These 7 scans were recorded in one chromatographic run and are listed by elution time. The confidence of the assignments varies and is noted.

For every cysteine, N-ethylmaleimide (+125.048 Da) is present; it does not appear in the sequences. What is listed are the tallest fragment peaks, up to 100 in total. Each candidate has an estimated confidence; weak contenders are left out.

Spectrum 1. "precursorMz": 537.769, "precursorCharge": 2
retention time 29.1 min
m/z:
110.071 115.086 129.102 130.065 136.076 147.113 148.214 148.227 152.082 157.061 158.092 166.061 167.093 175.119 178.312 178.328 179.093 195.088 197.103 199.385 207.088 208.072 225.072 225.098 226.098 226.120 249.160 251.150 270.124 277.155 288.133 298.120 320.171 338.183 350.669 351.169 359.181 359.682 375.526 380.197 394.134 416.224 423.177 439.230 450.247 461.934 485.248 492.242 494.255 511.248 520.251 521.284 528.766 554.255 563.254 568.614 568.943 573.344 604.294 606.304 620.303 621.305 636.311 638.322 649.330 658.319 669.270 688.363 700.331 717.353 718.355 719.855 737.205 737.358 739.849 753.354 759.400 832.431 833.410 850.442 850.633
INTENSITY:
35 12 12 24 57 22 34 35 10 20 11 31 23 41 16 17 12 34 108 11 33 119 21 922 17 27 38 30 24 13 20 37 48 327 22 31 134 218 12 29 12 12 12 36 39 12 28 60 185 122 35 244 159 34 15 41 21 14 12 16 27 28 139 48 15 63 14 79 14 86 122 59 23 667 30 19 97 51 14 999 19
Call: SHLTDAGAFR [confident]
Fragment assignments:
110.071 → H immonium
158.092 → y(1)-NH3
175.119 → y(1)
197.103 → a(2)
207.088 → b(2)-H2O
225.098 → b(2)
251.150 → int HL
320.171 → b(3)-H2O
338.183 → b(3)
439.230 → b(4)
450.247 → y(4)
485.248 → y(9)-H2O++
494.255 → y(9)++
521.284 → y(5)
528.766 → prec-H2O++
554.255 → b(5)
636.311 → y(6)
737.358 → y(7)
753.354 → b(8)
832.431 → y(8)-H2O
833.410 → y(8)-NH3
850.442 → y(8)

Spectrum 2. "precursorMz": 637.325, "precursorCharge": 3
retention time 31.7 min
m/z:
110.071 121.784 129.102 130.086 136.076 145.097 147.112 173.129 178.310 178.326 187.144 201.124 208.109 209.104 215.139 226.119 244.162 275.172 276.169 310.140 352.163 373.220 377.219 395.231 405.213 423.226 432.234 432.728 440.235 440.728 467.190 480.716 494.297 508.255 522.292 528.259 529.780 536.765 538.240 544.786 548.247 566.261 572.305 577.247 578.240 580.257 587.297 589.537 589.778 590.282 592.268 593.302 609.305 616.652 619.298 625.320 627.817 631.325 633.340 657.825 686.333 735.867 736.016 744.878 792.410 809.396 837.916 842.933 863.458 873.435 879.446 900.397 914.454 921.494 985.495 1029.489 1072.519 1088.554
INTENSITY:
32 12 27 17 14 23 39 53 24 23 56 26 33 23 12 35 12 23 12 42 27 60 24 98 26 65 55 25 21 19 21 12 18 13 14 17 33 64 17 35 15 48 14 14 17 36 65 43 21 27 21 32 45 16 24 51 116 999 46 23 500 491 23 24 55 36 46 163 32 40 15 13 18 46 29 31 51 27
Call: QPTIVGERPAAAEGEEGAK [confident]
Fragment assignments:
129.102 → y(1)-H2O
130.086 → y(1)-NH3
147.112 → y(1)
187.144 → int TI-CO
201.124 → y(2)-NH3
208.109 → b(2)-H2O
215.139 → int TI
226.119 → b(2)
275.172 → y(3)
310.140 → b(3)-NH3
423.226 → b(4)-NH3
522.292 → b(5)-NH3
590.282 → y(6)
593.302 → y(12)++
631.325 → prec-H2O+++
657.825 → y(13)++
686.333 → y(14)++
735.867 → y(15)++
744.878 → b(15)-H2O++
792.410 → y(16)++
809.396 → b(16)-H2O++
837.916 → b(17)-H2O++
842.933 → y(17)++
873.435 → b(18)-H2O++
1029.489 → y(11)

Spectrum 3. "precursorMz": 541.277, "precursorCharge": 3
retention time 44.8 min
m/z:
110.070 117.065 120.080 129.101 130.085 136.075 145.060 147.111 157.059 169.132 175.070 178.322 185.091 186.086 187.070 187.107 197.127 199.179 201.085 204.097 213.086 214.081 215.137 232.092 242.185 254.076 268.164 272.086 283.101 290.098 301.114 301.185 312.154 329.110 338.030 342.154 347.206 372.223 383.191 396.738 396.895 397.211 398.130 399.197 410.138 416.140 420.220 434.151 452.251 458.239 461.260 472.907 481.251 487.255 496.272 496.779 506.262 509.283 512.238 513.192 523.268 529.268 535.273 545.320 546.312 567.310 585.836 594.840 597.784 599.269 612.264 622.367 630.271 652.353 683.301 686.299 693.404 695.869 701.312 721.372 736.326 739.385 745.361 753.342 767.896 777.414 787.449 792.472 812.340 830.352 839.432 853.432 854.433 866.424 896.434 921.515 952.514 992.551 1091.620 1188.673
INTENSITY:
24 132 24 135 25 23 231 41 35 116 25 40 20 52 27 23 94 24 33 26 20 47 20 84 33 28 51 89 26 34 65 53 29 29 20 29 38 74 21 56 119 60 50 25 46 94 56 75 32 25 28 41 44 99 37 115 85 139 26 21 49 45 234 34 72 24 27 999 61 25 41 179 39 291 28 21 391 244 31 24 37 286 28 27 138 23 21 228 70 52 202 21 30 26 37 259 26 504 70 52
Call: SGSSDPVAEVAIHAGPK [confident]
Fragment assignments:
110.070 → H immonium
117.065 → a(2)
129.101 → y(1)-H2O
130.085 → y(1)-NH3
145.060 → b(2)
147.111 → y(1)
157.059 → int SS-H2O
169.132 → int PV-CO
175.070 → int SS
185.091 → int DP-CO
197.127 → int PV
201.085 → int AE
204.097 → a(3)
213.086 → int DP
214.081 → b(3)-H2O
232.092 → b(3)
268.164 → int PVA
272.086 → int SSD-H2O
290.098 → int SSD
301.114 → b(4)-H2O
301.185 → y(3)
312.154 → int DPV
347.206 → y(7)++
372.223 → y(4)
383.191 → int DPVA
396.738 → y(8)++
397.211 → int PVAE
416.140 → b(5)-H2O
434.151 → b(5)
452.251 → y(9)-H2O++
461.260 → y(9)++
496.779 → y(10)++
509.283 → y(5)
513.192 → b(6)-H2O
535.273 → prec-H2O+++
546.312 → y(11)++
567.310 → int PVAEVA
585.836 → y(12)-H2O++
594.840 → y(12)++
612.264 → b(7)-H2O
622.367 → y(6)
630.271 → b(7)
652.353 → y(13)++
683.301 → b(8)-H2O
693.404 → y(7)
695.869 → y(14)++
701.312 → b(8)
739.385 → y(15)++
767.896 → y(16)++
792.472 → y(8)
812.340 → b(9)-H2O
830.352 → b(9)
921.515 → y(9)
992.551 → y(10)
1091.620 → y(11)
1188.673 → y(12)

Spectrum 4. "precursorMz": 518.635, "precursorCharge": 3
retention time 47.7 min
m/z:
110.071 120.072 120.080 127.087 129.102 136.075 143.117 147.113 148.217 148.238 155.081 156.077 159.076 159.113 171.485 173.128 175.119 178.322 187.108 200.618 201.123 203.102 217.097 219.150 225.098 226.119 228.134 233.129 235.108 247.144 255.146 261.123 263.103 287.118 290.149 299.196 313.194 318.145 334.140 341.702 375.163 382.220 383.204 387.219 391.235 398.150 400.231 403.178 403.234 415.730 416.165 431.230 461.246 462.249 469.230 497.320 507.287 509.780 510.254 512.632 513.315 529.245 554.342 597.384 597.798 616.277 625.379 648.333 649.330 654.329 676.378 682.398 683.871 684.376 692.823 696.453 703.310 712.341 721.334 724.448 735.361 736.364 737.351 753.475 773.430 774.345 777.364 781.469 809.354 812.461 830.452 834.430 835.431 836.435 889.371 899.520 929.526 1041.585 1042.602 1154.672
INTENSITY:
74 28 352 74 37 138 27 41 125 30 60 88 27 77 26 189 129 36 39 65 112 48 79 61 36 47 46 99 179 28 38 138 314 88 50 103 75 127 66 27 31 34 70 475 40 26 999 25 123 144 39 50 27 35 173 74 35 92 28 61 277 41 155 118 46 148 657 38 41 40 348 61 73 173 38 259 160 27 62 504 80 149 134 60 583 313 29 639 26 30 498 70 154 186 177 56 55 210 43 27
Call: LRVQGAVGPYIPQR [confident]
Fragment assignments:
127.087 → b(2)-NH3++
136.075 → Y immonium
155.081 → int GP
175.119 → y(1)
200.618 → y(3)++
226.119 → int PQ
228.134 → int VQ
233.129 → int PY-CO
261.123 → int PY
313.194 → b(6)++
318.145 → int GPY
382.220 → y(3)-H2O
383.204 → y(3)-NH3
387.219 → y(6)++
391.235 → b(8)++
400.231 → y(3)
415.730 → y(7)++
431.230 → int GPYI
497.320 → b(4)
512.632 → prec-H2O+++
513.315 → y(4)
554.342 → b(5)
597.384 → a(6)
625.379 → b(6)
676.378 → y(5)
696.453 → a(7)
724.448 → b(7)
753.475 → a(8)
773.430 → y(6)
781.469 → b(8)
830.452 → y(7)
929.526 → y(8)
1041.585 → b(10)
1154.672 → b(11)

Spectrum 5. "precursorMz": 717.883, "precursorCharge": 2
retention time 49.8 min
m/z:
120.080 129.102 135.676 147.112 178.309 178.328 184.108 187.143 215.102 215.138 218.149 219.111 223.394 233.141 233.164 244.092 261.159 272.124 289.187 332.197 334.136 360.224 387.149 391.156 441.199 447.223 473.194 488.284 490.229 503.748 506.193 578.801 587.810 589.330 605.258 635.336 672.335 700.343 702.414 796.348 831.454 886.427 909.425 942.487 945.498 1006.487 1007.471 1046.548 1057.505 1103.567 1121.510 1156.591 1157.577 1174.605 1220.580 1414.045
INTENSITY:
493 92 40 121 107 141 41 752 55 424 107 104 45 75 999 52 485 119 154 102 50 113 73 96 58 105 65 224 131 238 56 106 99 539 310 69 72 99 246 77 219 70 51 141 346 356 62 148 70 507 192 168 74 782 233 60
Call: FLAGTNEITGAAAAK [confident]
Fragment assignments:
120.080 → F immonium
129.102 → y(1)-H2O
147.112 → y(1)
187.143 → int IT-CO
215.138 → int IT
218.149 → y(2)
233.164 → a(2)
244.092 → int NE
261.159 → b(2)
289.187 → y(3)
332.197 → b(3)
360.224 → y(4)
488.284 → y(6)
578.801 → y(13)-H2O++
587.810 → y(13)++
589.330 → y(7)
702.414 → y(8)
831.454 → y(9)
945.498 → y(10)
1046.548 → y(11)
1103.567 → y(12)
1156.591 → y(13)-H2O
1157.577 → y(13)-NH3
1174.605 → y(13)

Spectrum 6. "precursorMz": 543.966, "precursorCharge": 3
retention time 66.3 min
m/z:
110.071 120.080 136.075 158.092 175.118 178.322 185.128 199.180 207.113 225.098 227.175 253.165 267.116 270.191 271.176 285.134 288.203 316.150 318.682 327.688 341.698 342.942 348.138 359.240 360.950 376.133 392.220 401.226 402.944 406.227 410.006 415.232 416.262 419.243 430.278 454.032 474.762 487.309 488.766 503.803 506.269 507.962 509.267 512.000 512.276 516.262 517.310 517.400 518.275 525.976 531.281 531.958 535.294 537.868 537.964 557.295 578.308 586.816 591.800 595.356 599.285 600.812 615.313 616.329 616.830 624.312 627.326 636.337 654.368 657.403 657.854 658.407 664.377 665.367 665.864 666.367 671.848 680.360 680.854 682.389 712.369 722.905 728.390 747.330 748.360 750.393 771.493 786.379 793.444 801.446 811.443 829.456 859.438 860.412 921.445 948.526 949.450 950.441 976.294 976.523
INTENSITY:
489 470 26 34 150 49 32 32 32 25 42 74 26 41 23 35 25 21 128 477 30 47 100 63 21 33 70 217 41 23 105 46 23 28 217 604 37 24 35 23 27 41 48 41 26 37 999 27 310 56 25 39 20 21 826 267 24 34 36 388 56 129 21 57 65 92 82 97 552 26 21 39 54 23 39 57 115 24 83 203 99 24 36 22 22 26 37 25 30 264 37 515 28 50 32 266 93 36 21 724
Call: LRLPDSFFHSAALR [confident]
Fragment assignments:
110.071 → H immonium
120.080 → F immonium
158.092 → y(1)-NH3
175.118 → y(1)
185.128 → int AL
225.098 → int HS
253.165 → b(2)-NH3
270.191 → b(2)
271.176 → y(2)-NH3
285.134 → int FH
288.203 → y(2)
318.682 → y(6)-H2O++
327.688 → y(6)++
341.698 → b(6)++
359.240 → y(3)
392.220 → y(7)-H2O++
401.226 → y(7)++
406.227 → b(7)-H2O++
415.232 → b(7)++
430.278 → y(4)
488.766 → b(8)++
506.269 → y(13)+++
509.267 → y(9)-H2O++
517.310 → y(5)
518.275 → y(9)++
537.964 → prec-H2O+++
557.295 → b(9)++
591.800 → b(10)-H2O++
595.356 → b(5)
600.812 → b(10)++
615.313 → y(11)-H2O++
624.312 → y(11)++
627.326 → b(11)-H2O++
654.368 → y(6)
664.377 → b(6)-H2O
665.367 → b(6)-NH3
671.848 → b(12)++
680.854 → y(12)++
682.389 → b(6)
728.390 → b(13)++
750.393 → y(13)-NH3++
811.443 → b(7)-H2O
829.456 → b(7)
948.526 → a(8)
976.523 → b(8)

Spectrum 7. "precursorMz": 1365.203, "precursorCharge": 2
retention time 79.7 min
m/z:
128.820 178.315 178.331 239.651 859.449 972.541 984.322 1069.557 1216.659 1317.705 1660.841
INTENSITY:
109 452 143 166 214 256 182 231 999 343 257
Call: LLESLQGEQATQNTPFLDENALVAK [tentative]
Fragment assignments:
859.449 → y(8)
972.541 → y(9)
1069.557 → b(10)
1216.659 → y(11)
1317.705 → y(12)
1660.841 → y(15)

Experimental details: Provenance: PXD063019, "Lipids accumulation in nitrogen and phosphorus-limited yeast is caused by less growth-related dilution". The study covers Yarrowia lipolytica and Rhodotorula toruloides. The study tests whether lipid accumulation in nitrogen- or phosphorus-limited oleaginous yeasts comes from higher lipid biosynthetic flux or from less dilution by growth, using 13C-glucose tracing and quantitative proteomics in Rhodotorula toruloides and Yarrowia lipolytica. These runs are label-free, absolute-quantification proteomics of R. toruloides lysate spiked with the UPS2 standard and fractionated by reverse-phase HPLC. Sample conditions: strain: IFO0880; material: cells; method: label-free data-dependent acquisition, Orbitrap Fusion Lumos. The peptides result from digestion with trypsin. The experiment used HCD for fragmentation.